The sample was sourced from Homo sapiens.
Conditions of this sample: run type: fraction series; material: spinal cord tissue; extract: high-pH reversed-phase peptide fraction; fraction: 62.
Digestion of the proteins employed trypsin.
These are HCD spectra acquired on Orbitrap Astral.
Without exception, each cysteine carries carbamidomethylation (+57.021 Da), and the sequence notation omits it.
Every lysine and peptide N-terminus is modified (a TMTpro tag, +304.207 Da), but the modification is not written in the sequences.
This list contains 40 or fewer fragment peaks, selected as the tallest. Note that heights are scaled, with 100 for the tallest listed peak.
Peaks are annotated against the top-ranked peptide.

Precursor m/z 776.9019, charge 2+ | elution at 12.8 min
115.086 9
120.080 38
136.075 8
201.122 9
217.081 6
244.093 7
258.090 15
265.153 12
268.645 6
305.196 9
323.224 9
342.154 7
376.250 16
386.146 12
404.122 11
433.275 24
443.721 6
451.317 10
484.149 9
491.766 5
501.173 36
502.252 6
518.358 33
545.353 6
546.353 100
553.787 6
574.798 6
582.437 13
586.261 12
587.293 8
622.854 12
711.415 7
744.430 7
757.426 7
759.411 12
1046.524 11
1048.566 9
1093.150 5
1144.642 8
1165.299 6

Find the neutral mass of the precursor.
By the relation M = (m/z − 1.00728) × 2, M is 1551.789 Da.

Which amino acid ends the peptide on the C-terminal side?
The residue is valine (V).

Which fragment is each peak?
[(265.153, "y2"), (376.250, "b1"), (433.275, "b2"), (546.353, "b3"), (1046.524, "b7"), (518.358, "a3"), (244.093, "int(QD)"), (258.090, "int(PC)"), (386.146, "int(PCQ)"), (404.122, "int(CQD)"), (501.173, "int(PCQD)"), (120.080, "immonium F")]

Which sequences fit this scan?
  AGLPCQDLEFV - near certain